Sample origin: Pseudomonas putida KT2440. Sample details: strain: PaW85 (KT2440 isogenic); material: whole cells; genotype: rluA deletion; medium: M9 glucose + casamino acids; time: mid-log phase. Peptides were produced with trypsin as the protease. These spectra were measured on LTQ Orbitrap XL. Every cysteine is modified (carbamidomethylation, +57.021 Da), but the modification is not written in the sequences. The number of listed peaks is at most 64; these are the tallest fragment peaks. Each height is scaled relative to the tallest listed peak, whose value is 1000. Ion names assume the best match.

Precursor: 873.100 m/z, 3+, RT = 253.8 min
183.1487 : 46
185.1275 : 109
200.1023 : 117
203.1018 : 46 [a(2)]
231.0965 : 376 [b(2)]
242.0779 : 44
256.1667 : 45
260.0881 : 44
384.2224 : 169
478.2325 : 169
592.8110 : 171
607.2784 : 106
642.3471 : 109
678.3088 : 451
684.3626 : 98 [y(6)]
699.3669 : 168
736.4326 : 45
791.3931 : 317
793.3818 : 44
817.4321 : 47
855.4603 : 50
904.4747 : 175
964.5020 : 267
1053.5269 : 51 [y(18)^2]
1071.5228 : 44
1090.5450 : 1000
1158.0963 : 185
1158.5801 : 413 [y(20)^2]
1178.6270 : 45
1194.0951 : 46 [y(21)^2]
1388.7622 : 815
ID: TEAPLDIDRLSSFMN(deam)ELLETHGK (45%)
Neutral mass: 2616.278 Da